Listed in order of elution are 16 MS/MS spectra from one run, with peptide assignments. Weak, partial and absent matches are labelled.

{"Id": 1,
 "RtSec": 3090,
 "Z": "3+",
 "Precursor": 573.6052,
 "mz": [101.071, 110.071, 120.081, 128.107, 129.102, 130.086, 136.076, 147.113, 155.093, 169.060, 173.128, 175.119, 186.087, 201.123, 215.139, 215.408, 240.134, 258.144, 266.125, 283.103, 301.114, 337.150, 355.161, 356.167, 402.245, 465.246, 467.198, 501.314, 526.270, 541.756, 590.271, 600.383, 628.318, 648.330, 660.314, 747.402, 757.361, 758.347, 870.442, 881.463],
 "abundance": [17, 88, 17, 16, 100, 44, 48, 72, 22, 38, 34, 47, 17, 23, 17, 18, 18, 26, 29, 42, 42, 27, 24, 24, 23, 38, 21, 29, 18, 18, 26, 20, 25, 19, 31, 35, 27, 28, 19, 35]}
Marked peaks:
129.102 → y1-H2O
110.071 → imm H
147.113 → y1
130.086 → y1-NH3
283.103 → b3-H2O
301.114 → b3
169.060 → b2-H2O
660.314 → y13^2+
758.347 → y15-NH3^2+
628.318 → y13-CH4SO^2+
What it could be:
- EGNVGSAM[Oxidation]GHESSLSLK, probability 0.60
Neutral mass: 1717.794 Da

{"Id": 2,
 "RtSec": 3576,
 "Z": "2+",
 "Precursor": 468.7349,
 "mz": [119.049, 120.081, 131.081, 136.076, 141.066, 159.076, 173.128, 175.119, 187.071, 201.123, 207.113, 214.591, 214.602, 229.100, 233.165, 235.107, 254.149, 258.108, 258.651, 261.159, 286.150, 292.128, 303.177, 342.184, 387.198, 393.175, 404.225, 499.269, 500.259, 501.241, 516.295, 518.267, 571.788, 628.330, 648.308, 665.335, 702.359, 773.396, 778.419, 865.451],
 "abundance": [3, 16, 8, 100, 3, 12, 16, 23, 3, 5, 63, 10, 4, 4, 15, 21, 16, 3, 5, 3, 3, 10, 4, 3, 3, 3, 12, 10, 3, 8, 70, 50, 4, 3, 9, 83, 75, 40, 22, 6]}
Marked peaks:
136.076 → imm Y
702.359 → y6
516.295 → y4
207.113 → a2
773.396 → y7
175.119 → y1
235.107 → b2
159.076 → internal-GE-CO
292.128 → b3
499.269 → y4-NH3
258.651 → y4^2+
229.100 → internal-PM
187.071 → internal-GE
342.184 → internal-PML
387.198 → y7^2+
258.108 → internal-AGE
What it could be:
- YAGEPMLR, probability 0.95
Theoretical neutral mass: 935.4535 Da
Explained intensity: 59%
Neutral mass: 935.455 Da

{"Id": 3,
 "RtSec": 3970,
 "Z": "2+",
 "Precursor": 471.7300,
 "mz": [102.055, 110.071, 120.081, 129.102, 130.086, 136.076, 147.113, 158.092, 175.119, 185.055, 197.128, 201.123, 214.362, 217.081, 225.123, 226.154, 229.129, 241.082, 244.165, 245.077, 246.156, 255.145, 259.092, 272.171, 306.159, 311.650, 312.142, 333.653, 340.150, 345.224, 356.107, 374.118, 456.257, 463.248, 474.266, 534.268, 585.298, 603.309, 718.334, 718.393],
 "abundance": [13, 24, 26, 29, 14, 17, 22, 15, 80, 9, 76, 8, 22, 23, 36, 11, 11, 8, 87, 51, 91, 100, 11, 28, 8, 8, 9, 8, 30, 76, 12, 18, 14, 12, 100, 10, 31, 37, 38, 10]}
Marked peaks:
474.266 → y4
246.156 → y2
175.119 → y1
345.224 → y3
197.128 → a2
245.077 → internal-DE
718.334 → y6
603.309 → y5
225.123 → b2
585.298 → y5-H2O
340.150 → b3
217.081 → internal-DE-CO
374.118 → internal-DEE
158.092 → y1-NH3
456.257 → y4-H2O
102.055 → imm E
356.107 → internal-DEE-H2O
259.092 → internal-EE
229.129 → y2-NH3
241.082 → internal-EE-H2O
What it could be:
- [Gln->pyro-Glu]-QLDEEVAR, probability 0.99
Theoretical neutral mass: 941.4454 Da
Explained intensity: 62%
Neutral mass: 941.445 Da

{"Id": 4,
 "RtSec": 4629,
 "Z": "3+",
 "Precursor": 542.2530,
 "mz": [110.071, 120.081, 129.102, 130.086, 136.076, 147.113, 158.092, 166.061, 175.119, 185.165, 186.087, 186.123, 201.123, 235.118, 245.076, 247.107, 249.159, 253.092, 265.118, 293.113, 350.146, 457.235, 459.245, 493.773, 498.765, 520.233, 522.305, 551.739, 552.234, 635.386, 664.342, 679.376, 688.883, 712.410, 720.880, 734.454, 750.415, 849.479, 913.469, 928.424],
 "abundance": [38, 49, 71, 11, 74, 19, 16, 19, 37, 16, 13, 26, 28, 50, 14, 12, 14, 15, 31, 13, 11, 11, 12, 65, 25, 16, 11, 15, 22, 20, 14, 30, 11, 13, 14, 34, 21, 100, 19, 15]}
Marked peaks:
136.076 → imm Y
120.081 → imm F
110.071 → imm H
175.119 → y1
265.118 → a2
552.234 → y9-NH3^2+
158.092 → y1-NH3
928.424 → y8-CH4SO
551.739 → y9-H2O^2+
293.113 → b2
459.245 → y3
What it could be:
- EYIVQDGDVM[Oxidation]HFR, probability 0.85
Theoretical neutral mass: 1623.7351 Da
Explained intensity: 31%
Neutral mass: 1623.737 Da

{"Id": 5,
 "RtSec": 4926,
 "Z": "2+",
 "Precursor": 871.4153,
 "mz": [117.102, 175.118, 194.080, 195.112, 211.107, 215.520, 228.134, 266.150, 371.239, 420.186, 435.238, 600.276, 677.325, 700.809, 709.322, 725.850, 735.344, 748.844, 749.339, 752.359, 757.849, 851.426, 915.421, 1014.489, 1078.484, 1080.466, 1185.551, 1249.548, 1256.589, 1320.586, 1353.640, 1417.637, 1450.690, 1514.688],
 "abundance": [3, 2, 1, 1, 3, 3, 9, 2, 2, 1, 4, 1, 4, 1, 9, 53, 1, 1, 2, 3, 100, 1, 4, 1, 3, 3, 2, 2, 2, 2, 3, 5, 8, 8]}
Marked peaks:
757.849 → y13^2+
725.850 → y13-CH4SO^2+
709.322 → y12^2+
228.134 → b2
1514.688 → y13
1450.690 → y13-CH4SO
1417.637 → y12
915.421 → y7
677.325 → y12-CH4SO^2+
435.238 → y3
211.107 → b2-NH3
1353.640 → y12-CH4SO
1078.484 → y8
752.359 → y6
1320.586 → y11
266.150 → internal-PPA
749.339 → y13-NH3^2+
1249.548 → y10
175.118 → y1
1185.551 → y10-CH4SO
1256.589 → y11-CH4SO
371.239 → y3-CH4SO
1014.489 → y8-CH4SO
851.426 → y7-CH4SO
700.809 → y12-NH3^2+
748.844 → y13-H2O^2+
600.276 → internal-PPAGNY
195.112 → internal-PP
What it could be:
- VQPPAGNYYTTDM[Oxidation]LR, probability 0.99
Theoretical neutral mass: 1740.8141 Da
Explained intensity: 95%
Neutral mass: 1740.816 Da

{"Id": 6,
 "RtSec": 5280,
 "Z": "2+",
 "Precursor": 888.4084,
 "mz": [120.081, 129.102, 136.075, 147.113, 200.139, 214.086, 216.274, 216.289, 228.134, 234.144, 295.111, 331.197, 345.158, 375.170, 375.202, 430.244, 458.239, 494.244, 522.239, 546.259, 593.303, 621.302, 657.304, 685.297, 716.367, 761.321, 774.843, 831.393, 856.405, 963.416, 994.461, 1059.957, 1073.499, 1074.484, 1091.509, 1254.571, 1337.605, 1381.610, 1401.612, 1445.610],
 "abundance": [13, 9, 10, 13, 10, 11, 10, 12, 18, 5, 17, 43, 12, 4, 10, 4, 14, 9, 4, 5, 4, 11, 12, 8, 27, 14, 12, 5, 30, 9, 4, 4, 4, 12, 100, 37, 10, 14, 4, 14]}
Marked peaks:
1091.509 → y9
331.197 → y3
1254.571 → y10
856.405 → parent-CH4SO^2+
716.367 → y6
228.134 → b3
295.111 → internal-FM[Oxidation]
1445.610 → b12
1381.610 → b12-CH4SO
761.321 → internal-PYDNRD
458.239 → b5-CH4SO
120.081 → imm F
147.113 → y1
657.304 → a6
1074.484 → y9-NH3
774.843 → y12^2+
621.302 → b6-CH4SO
375.202 → b4
1337.605 → y11-CH4SO
200.139 → a3
136.075 → imm Y
129.102 → y1-H2O
494.244 → a5
685.297 → b6
831.393 → y7
546.259 → y9^2+
234.144 → y2
522.239 → b5
994.461 → y8
1401.612 → y11
1073.499 → y9-H2O
What it could be:
- GGIFM[Oxidation]YPYDNRDPSK, probability 0.99
Theoretical neutral mass: 1774.7985 Da
Explained intensity: 88%
Neutral mass: 1774.802 Da

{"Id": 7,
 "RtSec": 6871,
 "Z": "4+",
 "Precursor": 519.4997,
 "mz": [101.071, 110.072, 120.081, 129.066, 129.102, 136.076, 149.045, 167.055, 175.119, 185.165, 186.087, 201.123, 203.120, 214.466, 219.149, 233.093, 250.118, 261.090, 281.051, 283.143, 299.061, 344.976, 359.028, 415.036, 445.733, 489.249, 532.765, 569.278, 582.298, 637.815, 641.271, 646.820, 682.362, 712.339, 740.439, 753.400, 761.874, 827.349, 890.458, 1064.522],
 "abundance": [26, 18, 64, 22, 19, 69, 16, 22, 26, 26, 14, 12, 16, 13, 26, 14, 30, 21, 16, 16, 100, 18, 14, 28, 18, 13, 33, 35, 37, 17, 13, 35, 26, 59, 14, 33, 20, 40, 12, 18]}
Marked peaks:
136.076 → imm Y
120.081 → imm F
712.339 → y12^2+
582.298 → y10^2+
569.278 → y4
646.820 → y11^2+
753.400 → y6
532.765 → y9^2+
682.362 → y5
175.119 → y1
101.071 → imm Q
261.090 → internal-ME
445.733 → y7^2+
1064.522 → y9
110.072 → imm H
637.815 → y11-H2O^2+
233.093 → internal-ME-CO
489.249 → y8^2+
890.458 → y7
What it could be:
- GGNYFIMEVSSHAIHQER, probability 0.99
Theoretical neutral mass: 2073.9691 Da
Explained intensity: 54%
Neutral mass: 2073.970 Da

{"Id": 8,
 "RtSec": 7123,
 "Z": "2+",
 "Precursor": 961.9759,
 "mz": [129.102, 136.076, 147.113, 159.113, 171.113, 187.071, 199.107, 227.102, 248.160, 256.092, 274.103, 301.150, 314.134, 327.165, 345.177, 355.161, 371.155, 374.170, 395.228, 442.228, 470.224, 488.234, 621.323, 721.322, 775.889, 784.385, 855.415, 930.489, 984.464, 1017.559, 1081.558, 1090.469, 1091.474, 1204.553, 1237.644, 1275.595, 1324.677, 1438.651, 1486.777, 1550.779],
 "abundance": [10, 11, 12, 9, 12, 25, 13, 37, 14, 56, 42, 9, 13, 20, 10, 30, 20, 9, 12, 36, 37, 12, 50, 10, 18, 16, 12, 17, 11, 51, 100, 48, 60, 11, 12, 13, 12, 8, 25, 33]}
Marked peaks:
1081.558 → y9
256.092 → b3-H2O
1017.559 → y9-CH4SO
274.103 → b3
470.224 → b5
227.102 → internal-PE
442.228 → a5
1550.779 → y14
355.161 → b4-H2O
1486.777 → y14-CH4SO
187.071 → b2
371.155 → internal-PESG
775.889 → y14^2+
248.160 → y2
314.134 → internal-PES
199.107 → internal-PE-CO
147.113 → y1
1237.644 → y11
1324.677 → y12
721.322 → internal-PETM[Oxidation]FV
129.102 → y1-H2O
What it could be:
- GESVPESGVPETM[Oxidation]FVLTK, probability 0.99
Theoretical neutral mass: 1921.9343 Da
Explained intensity: 63%
Neutral mass: 1921.937 Da

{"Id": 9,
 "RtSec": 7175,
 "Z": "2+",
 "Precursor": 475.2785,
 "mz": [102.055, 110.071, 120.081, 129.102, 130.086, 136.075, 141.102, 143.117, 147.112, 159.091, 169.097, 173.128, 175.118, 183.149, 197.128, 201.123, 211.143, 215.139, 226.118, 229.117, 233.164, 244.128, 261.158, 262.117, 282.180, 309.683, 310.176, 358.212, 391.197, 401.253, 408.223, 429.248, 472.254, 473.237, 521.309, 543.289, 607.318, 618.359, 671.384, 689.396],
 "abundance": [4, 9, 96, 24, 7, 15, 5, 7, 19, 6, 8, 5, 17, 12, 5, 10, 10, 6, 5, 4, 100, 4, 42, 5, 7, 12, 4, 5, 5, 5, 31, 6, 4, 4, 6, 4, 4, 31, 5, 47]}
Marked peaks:
233.164 → a2
120.081 → imm F
689.396 → b6
261.158 → b2
618.359 → y5
408.223 → y3
129.102 → y1-H2O
147.112 → y1
309.683 → y5^2+
183.149 → internal-PI-CO
211.143 → internal-PI
169.097 → internal-AP
130.086 → y1-NH3
282.180 → internal-IAP
521.309 → y4
429.248 → b4
358.212 → internal-PIF
671.384 → b6-H2O
262.117 → internal-FN
401.253 → a4
391.197 → y3-NH3
141.102 → internal-AP-CO
244.128 → y2-NH3
472.254 → internal-PIFN
What it could be:
- FIAPIFNK, probability 0.50
- FIAPLFNK, probability 0.50
These differ only by I and L, which have the same mass.
Neutral mass: 948.542 Da

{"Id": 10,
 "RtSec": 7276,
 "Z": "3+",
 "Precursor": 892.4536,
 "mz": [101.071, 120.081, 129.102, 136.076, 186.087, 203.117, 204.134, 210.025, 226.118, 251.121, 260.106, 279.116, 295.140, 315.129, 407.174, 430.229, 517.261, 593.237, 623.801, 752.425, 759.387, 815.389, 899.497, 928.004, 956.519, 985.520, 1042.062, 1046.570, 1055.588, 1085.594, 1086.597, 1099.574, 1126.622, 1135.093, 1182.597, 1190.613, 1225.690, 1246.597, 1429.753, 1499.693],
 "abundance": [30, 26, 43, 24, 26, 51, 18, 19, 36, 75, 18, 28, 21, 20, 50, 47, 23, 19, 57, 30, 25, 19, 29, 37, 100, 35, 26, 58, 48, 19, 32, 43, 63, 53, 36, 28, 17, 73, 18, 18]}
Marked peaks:
1246.597 → y12
1046.570 → b10
623.801 → y12^2+
430.229 → y4
129.102 → y1-H2O
1182.597 → y12-CH4SO
101.071 → imm Q
759.387 → y7
136.076 → imm Y
517.261 → y5
815.389 → y16^2+
204.134 → y2
1429.753 → b14
What it could be:
- KITVGPVGYMPQSAPSM[Oxidation]GVELSPEGK, probability 0.60
Neutral mass: 2674.339 Da

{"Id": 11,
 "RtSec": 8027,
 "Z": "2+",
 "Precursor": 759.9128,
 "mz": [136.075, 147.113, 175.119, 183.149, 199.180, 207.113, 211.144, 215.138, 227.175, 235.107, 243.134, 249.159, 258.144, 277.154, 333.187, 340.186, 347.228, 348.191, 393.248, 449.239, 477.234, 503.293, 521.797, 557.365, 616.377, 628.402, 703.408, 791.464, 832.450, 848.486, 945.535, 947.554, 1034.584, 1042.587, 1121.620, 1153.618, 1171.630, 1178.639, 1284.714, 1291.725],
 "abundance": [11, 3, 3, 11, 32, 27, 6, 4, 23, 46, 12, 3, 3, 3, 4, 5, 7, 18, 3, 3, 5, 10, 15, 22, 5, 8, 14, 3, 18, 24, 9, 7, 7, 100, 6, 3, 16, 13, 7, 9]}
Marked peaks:
1042.587 → y10
235.107 → b2
207.113 → a2
348.191 → b3
832.450 → y8
1171.630 → y11
521.797 → y10^2+
703.408 → y7
243.134 → internal-LE
136.075 → imm Y
183.149 → internal-PI-CO
503.293 → y5
945.535 → y9
1284.714 → y12
211.144 → internal-PI
340.186 → internal-LEP
616.377 → y6
477.234 → b4
333.187 → y3
215.138 → internal-LE-CO
1153.618 → y11-H2O
175.119 → y1
249.159 → internal-YL-CO
449.239 → a4
258.144 → internal-SLG
277.154 → internal-YL
What it could be:
- AYLEPIESLGLSAR, probability 0.99
Theoretical neutral mass: 1517.8090 Da
Explained intensity: 68%
Neutral mass: 1517.811 Da
Further peaks fit a co-eluting peptide: LILGSSVGYAPISIK (2+), giving y1 147.113, b2 227.175, y3 347.228, y5 557.365, y6 628.402, y7 791.464, y8 848.486, y9 947.554, y10 1034.584, y11 1121.620, y12 1178.639, y13 1291.725

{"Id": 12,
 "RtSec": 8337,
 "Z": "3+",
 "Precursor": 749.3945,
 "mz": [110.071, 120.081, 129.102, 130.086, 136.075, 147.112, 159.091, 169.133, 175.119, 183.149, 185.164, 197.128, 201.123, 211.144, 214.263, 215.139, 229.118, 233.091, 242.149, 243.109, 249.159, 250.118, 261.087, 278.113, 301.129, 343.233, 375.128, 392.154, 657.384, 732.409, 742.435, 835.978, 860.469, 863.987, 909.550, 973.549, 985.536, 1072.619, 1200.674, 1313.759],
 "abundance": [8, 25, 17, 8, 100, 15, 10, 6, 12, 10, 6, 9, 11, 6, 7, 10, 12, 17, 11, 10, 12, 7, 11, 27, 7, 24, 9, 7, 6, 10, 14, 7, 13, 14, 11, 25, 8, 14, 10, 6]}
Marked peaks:
136.075 → imm Y
278.113 → b2
973.549 → y8
343.233 → y3
129.102 → y1-H2O
147.112 → y1
742.435 → y13^2+
1072.619 → y9
863.987 → y15^2+
860.469 → y7
261.087 → b2-NH3
242.149 → internal-LQ
909.550 → y8-CH4SO
243.109 → internal-NQ
1200.674 → y10
732.409 → y6
159.091 → imm W
375.128 → b3-NH3
197.128 → internal-PV
130.086 → y1-NH3
301.129 → internal-GWG
392.154 → b3
250.118 → a2
657.384 → y11^2+
1313.759 → y11
169.133 → internal-PV-CO
What it could be:
- YNNQGWGLLQVLQNM[Oxidation]KPVK, probability 0.99
Theoretical neutral mass: 2245.1678 Da
Explained intensity: 72%
Neutral mass: 2245.162 Da

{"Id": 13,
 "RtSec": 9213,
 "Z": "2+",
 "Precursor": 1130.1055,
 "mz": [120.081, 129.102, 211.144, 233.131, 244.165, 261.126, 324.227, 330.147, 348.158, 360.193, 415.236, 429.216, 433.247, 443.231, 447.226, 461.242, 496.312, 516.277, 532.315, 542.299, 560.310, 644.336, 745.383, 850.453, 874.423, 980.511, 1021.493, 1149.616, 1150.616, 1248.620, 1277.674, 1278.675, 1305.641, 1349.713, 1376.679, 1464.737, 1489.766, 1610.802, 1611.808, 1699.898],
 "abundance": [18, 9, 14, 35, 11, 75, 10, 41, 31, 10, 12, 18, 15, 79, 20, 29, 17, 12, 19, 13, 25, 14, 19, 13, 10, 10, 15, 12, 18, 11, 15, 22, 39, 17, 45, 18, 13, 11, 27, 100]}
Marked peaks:
1699.898 → y19
443.231 → b4-H2O
261.126 → b2
1376.679 → y16
330.147 → b3-H2O
1305.641 → y15
233.131 → a2
348.158 → b3
461.242 → b4
560.310 → b5
447.226 → internal-GLFE
745.383 → y9
532.315 → a5
120.081 → imm F
496.312 → b5-CH4SO
1021.493 → y11
433.247 → a4
211.144 → internal-PL
644.336 → y8
1489.766 → y17
542.299 → b5-H2O
850.453 → y19^2+
516.277 → y6
1248.620 → y14
244.165 → y2
874.423 → y10
324.227 → internal-PLL
129.102 → y1-H2O
What it could be:
- M[Oxidation]LSIVPLLAGGGLFETGAGGSAPK, probability 0.99
Theoretical neutral mass: 2258.1981 Da
Explained intensity: 80%
Neutral mass: 2258.196 Da

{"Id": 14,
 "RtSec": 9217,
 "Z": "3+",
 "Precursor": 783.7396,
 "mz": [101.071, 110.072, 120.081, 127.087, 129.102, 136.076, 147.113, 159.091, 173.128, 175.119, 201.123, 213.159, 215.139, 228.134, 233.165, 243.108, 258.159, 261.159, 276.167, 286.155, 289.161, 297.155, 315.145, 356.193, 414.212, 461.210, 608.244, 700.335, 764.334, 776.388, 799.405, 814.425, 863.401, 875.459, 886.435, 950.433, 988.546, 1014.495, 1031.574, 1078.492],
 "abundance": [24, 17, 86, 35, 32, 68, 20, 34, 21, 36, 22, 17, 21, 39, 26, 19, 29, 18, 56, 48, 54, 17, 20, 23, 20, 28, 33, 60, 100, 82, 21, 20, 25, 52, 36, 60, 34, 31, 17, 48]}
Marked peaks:
764.334 → y7
120.081 → imm F
700.335 → y7-CH4SO
950.433 → y9
289.161 → y2
286.155 → b2
1078.492 → y10
228.134 → internal-LN
175.119 → y1
886.435 → y9-CH4SO
159.091 → imm W
608.244 → y5
1014.495 → y10-CH4SO
258.159 → a2
461.210 → y4
863.401 → y8
101.071 → imm Q
201.123 → internal-TV
173.128 → internal-TV-CO
799.405 → y8-CH4SO
814.425 → b7-H2O
315.145 → internal-WQ
414.212 → b3
213.159 → internal-VL
What it could be:
- VWQAFTVLLNVQSVGVM[Oxidation]GDNR, probability 0.99
Theoretical neutral mass: 2348.1947 Da
Explained intensity: 63%
Neutral mass: 2348.197 Da

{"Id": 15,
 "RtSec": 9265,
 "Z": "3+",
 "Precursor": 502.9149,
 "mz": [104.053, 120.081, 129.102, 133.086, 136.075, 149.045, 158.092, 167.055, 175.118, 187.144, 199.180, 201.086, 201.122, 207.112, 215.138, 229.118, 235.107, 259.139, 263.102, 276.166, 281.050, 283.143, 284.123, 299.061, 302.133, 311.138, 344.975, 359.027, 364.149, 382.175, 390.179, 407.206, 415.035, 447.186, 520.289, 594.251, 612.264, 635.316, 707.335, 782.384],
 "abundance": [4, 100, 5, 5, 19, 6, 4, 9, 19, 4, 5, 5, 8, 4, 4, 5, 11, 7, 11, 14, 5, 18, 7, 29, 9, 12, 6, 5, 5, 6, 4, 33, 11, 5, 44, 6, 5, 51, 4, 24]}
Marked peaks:
120.081 → imm F
635.316 → y5
520.289 → y4
407.206 → y3
782.384 → y6
136.075 → imm Y
175.118 → y1
283.143 → a2
276.166 → y2
311.138 → b2
263.102 → internal-FD
235.107 → internal-YA
302.133 → internal-AET
201.122 → internal-DL-CO
259.139 → y2-NH3
284.123 → internal-AET-H2O
594.251 → b5-H2O
382.175 → b3
201.086 → internal-AE
229.118 → internal-DL
364.149 → internal-YAE
612.264 → b5
390.179 → y3-NH3
707.335 → b6-H2O
187.144 → internal-TL-CO
104.053 → imm M
207.112 → internal-YA-CO
215.138 → internal-TL
158.092 → y1-NH3
What it could be:
- FYAETLFDLMTR, probability 0.99
Theoretical neutral mass: 1505.7225 Da
Explained intensity: 83%
Neutral mass: 1505.723 Da

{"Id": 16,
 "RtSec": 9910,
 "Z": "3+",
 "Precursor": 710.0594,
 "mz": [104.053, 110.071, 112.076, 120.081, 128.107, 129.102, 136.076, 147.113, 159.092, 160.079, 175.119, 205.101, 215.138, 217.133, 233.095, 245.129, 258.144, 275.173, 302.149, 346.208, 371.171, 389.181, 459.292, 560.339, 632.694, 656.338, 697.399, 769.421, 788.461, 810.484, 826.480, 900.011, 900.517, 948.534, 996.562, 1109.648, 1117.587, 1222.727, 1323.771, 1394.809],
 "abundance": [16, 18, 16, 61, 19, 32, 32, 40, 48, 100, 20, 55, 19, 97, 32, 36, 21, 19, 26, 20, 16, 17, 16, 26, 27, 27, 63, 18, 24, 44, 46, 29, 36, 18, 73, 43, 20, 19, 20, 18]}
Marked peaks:
217.133 → internal-PF-CO
996.562 → y8
697.399 → y6
120.081 → imm F
205.101 → a2
159.092 → imm W
826.480 → y15^2+
810.484 → y7
1109.648 → y9
147.113 → y1
900.517 → y16^2+ iso1
245.129 → internal-PF
233.095 → b2
129.102 → y1-H2O
900.011 → y16^2+
632.694 → y17^3+
302.149 → a3
560.339 → y5
258.144 → y2-NH3
346.208 → y3
1323.771 → y11
275.173 → y2
215.138 → internal-TL
1222.727 → y10
948.534 → y17^2+
110.071 → imm H
1394.809 → y12
389.181 → internal-PFGS
459.292 → y4
104.053 → imm M
What it could be:
- MTPFGSLATLLWLHTLAQK, probability 0.99
Theoretical neutral mass: 2127.1551 Da
Explained intensity: 78%
Neutral mass: 2127.156 Da

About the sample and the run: Recorded for this sample: organism: microbial mat metagenome (Epsilon- and Gammaproteobacteria); material: filamentous microbial biofilm; setting: shallow-water marine gas vent, about 3 m depth; extract: total protein, Laemmli buffer and urea, in-gel trypsin digest; method: label-free nanoLC-MS/MS, C18, Q Exactive HF, data-dependent acquisition. The proteins had been digested by trypsin.